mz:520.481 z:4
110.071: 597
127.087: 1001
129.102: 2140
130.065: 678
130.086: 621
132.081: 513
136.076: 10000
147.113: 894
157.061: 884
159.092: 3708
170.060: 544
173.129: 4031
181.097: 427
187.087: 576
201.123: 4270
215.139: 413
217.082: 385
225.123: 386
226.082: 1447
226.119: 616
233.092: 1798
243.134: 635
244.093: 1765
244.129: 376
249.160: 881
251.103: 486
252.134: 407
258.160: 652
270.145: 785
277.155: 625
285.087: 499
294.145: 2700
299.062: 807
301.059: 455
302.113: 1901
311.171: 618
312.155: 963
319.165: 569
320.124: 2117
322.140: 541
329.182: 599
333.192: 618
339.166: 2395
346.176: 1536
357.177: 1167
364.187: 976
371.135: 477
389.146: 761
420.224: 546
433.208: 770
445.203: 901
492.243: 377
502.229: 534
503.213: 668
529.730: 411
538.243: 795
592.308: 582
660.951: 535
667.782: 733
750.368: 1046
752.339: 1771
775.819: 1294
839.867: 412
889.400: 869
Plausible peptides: {"VWDKSESGDWHC(+57.02)TASWK": "high"}
Formula: C92H127N25O29S
Matched intensity: 24%
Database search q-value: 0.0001
Source protein: Nucleoporin SEH1 (Seh1l, Q8R2U0)
Residues: 38-54
What each peak is:
imm. H 110.07
y(1)-H2O 129.10
y(1)-NH3 130.09
y(1) 147.11
imm. W 159.09
a(2) 258.16
y(2) 333.19
y(3) 420.22
b(8)++ 445.20
y(8)-NH3++ 529.73
y(8)++ 538.24
y(5) 592.31
y(11)++ 667.78
y(6) 752.34
y(13)++ 775.82
y(14)++ 839.87
b(8) 889.40

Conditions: Origin (species): Mus musculus. The protein sample was treated with trypsin for digestion. MS2 spectra: HCD, acquired on LTQ Orbitrap.